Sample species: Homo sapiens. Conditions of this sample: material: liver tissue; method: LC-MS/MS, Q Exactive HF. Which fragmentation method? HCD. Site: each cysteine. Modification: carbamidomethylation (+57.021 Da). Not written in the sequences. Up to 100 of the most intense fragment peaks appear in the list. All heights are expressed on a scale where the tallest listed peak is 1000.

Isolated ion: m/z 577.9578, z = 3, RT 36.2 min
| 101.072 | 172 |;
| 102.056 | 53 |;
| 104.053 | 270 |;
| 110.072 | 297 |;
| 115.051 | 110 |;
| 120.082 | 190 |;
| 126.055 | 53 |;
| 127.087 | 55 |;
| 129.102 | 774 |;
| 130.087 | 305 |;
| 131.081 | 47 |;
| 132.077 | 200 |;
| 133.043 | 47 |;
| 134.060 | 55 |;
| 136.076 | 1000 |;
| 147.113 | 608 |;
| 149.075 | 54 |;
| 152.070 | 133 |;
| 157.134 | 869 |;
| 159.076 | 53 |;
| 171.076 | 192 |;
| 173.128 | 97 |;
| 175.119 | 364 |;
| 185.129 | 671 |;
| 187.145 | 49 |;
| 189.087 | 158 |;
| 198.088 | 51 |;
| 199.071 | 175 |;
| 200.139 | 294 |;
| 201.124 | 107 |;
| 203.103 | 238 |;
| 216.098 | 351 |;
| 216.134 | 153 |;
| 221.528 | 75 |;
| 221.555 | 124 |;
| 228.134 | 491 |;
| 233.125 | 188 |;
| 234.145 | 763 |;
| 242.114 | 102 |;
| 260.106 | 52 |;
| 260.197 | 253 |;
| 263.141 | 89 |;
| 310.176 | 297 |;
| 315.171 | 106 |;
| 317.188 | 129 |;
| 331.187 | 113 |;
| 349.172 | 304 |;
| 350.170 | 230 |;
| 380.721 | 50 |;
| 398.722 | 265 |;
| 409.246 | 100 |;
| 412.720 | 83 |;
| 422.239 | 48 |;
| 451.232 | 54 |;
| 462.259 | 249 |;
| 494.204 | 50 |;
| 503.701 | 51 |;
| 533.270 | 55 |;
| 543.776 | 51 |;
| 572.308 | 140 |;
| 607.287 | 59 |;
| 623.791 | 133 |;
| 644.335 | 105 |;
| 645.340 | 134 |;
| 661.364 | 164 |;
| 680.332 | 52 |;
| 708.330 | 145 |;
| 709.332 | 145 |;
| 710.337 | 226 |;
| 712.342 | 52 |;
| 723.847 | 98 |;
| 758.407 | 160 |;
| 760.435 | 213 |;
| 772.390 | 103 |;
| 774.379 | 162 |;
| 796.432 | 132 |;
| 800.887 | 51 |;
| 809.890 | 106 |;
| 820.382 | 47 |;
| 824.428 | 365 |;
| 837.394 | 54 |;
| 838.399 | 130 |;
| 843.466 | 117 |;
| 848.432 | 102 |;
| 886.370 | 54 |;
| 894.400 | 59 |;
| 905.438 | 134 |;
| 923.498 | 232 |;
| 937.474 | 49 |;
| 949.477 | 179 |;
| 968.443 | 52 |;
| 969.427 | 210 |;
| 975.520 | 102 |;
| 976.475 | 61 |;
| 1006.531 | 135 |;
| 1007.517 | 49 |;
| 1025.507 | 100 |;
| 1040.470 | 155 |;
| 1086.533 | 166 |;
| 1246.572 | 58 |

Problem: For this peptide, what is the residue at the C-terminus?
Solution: K, lysine.

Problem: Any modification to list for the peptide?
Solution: No, there is none to report.

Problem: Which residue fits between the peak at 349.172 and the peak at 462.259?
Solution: The gap comes to 113.087. The residue that fits is leucine or isoleucine (L/I), residue mass 113.084.

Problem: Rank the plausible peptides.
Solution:
* IATSLCHTDATVIDSK (prob. 99%)

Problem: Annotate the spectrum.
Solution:
110.07	immonium H
129.10	y1-H2O
130.09	y1-NH3
133.04	immonium C(cam)
147.11	y1
157.13	a2
185.13	b2
216.13	y2-H2O
234.15	y2
349.17	y3
462.26	y4
543.78	y10^2+
623.79	y11^2+
645.34	y6-NH3
680.33	y12^2+
723.85	y13^2+
774.38	y14^2+
800.89	y15-H2O^2+
809.89	y15^2+
848.43	y8
949.48	y9
1086.53	y10
1246.57	y11

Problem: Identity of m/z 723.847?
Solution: The m/z 723.847 peak is y13^2+, meaning the last 13 residues (SLCHTDATVIDSK), charge 2+.

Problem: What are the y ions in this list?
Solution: y1, y2, y3, y4, y8, y9, y10, y11, y12, y13, y14 and y15.

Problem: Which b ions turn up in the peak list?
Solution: b2.